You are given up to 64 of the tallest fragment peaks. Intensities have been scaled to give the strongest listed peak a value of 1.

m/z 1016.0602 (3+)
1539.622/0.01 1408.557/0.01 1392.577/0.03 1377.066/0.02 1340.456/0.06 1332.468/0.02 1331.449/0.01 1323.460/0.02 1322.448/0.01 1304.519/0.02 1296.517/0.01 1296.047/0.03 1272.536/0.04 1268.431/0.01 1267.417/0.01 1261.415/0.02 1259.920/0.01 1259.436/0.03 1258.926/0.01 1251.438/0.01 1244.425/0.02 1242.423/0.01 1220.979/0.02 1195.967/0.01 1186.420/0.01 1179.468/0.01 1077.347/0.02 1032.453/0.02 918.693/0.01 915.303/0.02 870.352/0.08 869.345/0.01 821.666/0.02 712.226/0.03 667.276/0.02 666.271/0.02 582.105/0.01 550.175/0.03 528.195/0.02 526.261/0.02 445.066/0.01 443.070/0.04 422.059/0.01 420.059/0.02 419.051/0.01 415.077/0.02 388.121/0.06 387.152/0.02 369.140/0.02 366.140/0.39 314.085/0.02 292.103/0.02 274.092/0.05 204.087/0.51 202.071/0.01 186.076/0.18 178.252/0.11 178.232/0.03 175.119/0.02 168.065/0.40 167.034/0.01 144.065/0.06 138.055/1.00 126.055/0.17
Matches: no confident match
Neutral mass: 3045.159 Da

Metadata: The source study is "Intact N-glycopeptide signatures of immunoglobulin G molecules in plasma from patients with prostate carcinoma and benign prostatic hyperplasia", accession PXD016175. Sample organism: Homo sapiens. Sample details: material: blood plasma, purified IgG; clinical group: benign prostatic hyperplasia; extract: HILIC N-glycopeptide enrichment. The digesting enzyme was trypsin. MS instrument: Orbitrap Fusion Lumos | fragmentation: HCD.